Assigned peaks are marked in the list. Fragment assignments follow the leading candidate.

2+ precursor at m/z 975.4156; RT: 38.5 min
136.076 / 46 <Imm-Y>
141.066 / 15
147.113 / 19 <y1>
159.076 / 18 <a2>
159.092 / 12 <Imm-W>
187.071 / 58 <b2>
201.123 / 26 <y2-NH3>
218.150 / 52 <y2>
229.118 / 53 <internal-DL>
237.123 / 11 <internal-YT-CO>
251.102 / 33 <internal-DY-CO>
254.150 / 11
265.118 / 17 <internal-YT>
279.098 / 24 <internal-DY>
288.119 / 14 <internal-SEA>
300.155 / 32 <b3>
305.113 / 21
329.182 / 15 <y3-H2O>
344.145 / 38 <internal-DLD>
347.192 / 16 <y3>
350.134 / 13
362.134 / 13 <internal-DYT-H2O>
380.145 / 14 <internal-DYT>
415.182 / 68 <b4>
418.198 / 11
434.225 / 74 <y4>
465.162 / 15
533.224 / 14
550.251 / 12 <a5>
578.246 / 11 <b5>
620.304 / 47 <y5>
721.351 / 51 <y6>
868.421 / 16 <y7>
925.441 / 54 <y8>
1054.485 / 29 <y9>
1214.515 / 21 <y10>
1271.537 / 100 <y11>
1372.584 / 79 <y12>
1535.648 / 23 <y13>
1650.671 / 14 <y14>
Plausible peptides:
* ADLDYTGC(+57.02)EGFTWSEAK (0.99)
Modified residues: carbamidomethylation on C8; Theoretical neutral mass: 1948.8149 Da; Bond coverage: 15 of 16; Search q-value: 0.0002

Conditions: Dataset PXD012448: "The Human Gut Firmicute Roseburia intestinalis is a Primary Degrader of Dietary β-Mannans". This sample is of Roseburia intestinalis L1-82 origin. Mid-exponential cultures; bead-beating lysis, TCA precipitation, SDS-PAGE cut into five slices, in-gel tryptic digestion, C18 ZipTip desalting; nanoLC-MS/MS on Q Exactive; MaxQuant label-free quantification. Recorded for this sample: strain: L1-82; genome: PRJNA30005; medium: YCFA with 0.5% acetylated galactoglucomannan; time: mid-exponential phase. The protein sample was treated with trypsin for digestion. How were the spectra acquired? On Q Exactive, using HCD.